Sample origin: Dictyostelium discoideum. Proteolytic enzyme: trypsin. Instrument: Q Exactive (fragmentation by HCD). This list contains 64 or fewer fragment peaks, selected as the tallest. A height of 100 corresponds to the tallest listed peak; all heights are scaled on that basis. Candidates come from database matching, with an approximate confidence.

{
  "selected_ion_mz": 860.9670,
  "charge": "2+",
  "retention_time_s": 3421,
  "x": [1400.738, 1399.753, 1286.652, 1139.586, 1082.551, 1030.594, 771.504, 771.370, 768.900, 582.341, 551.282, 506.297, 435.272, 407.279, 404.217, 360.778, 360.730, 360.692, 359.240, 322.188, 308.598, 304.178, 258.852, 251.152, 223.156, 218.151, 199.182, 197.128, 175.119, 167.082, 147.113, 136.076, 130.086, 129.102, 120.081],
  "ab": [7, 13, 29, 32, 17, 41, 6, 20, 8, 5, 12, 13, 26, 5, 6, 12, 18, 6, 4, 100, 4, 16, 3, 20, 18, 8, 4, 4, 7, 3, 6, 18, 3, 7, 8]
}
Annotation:
147.113,y_1 +K
218.151,y_2 +A
404.217,y_4 +GE
551.282,y_5 +F
771.370,y_7 +GY
1082.551,y_10 +PTL
1139.586,y_11 +G
1286.652,y_12 +F
1399.753,y_13 +L
768.900,y_14^2+ +H
322.188,b_3 +ALH
435.272,b_4 +L
582.341,b_5 +F
129.102,y_1-H2O
130.086,y_1-NH3
304.178,b_3-H2O
407.279,a_4
223.156,internal-LH-CO
251.152,internal-LH
120.081,imm F
136.076,imm Y
Possible sequences:
  ALHLFGPTLGYFGEAK	0.99
Modifications: none
Error: +12.2 ppm
Matched intensity: 74%
Source protein: Aldehyde dehydrogenase (DDB_G0276305, Q551V0)
Residues: 516-531
Protein's organism: Dictyostelium discoideum
Observed mass: 1719.919 Da
Stretches of unproven order: A1-L2, P7-L9, G10-Y11, G13-E14